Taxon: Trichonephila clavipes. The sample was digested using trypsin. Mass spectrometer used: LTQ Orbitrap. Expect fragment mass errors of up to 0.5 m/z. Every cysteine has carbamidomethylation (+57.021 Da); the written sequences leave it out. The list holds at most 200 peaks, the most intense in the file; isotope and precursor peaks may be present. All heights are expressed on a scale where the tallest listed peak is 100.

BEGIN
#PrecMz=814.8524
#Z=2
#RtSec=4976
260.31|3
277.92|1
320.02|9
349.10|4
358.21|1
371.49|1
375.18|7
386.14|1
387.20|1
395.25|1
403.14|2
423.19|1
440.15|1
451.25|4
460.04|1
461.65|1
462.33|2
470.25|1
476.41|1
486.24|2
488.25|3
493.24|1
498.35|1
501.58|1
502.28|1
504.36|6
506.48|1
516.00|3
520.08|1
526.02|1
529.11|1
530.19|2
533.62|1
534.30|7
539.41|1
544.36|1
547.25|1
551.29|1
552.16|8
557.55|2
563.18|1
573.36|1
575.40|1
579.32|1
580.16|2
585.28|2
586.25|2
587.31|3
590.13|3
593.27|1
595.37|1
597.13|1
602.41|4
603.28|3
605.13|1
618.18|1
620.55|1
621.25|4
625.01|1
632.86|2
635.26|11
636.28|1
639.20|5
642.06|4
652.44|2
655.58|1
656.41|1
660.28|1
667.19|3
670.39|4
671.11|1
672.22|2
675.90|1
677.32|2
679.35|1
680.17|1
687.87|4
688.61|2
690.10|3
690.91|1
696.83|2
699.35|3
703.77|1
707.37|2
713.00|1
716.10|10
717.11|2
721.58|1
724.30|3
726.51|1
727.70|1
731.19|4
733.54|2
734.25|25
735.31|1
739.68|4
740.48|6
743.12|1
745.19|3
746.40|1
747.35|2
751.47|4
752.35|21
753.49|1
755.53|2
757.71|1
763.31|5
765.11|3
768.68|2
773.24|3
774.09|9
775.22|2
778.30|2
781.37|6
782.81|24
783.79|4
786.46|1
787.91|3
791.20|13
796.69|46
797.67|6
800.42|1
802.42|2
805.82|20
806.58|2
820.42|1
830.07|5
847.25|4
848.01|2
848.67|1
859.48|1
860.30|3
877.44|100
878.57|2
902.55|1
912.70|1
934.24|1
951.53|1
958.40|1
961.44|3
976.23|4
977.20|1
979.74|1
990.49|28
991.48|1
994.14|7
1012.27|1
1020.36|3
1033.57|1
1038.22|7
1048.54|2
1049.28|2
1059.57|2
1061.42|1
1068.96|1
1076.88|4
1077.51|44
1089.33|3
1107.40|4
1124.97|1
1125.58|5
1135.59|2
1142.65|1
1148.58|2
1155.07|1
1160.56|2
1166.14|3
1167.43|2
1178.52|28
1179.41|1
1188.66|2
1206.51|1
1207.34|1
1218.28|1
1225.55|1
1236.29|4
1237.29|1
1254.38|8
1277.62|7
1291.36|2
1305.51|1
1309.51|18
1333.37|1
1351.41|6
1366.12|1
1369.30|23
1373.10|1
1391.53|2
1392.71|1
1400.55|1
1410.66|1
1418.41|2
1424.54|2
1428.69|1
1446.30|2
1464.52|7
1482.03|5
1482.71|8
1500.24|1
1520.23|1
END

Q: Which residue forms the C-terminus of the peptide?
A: That is lysine (K).

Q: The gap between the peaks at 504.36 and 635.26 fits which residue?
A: They sit 130.90 apart, and that matches methionine (M) (residue mass 131.04).

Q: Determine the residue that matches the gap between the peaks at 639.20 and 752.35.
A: Taking the difference yields 113.15, in agreement with leucine or isoleucine (L/I), residue mass 113.08.

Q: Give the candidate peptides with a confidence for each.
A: M[+15.9949]GDMTSLGGQMEDLK (prob. 0.99)

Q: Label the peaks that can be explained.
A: 877.44 (y8), 1077.51 (y10), 990.49 (y9), 1178.52 (y11), 734.25 (b7-H2O), 1369.30 (b13), 752.35 (b7), 805.82 (precursor-H2O++), 1309.51 (y12), 791.20 (b8-H2O), 635.26 (y5), 320.02 (b3), 1254.38 (b12), 552.16 (b5), 375.18 (y3), 504.36 (y4), 1351.41 (b13-H2O), 639.20 (b6), 763.31 (y6), 1107.40 (b11-H2O), 621.25 (b6-H2O), 724.30 (a7), 860.30 (y8-NH3), 878.57 (y8 iso1), 1160.56 (y11-H2O), 802.42 (y7-H2O), 753.49 (b7 iso1), 735.31 (b7-H2O iso1), 636.28 (y5 iso1), 1179.41 (y11 iso1), 991.48 (y9 iso1)

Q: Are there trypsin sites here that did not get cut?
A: The peptide contains none.

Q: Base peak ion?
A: You are looking at y8 at m/z 877.44, which corresponds to the last 8 residues (GGQMEDLK), charge 1+.

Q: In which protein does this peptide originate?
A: Spider silk-constituting element SpiCE-NMa1 (SpiCE-NMa1, A0A8X6WFD3), residues 126 to 140.

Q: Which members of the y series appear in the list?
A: y3, y4, y5, y6, y8, y9, y10, y11 and y12.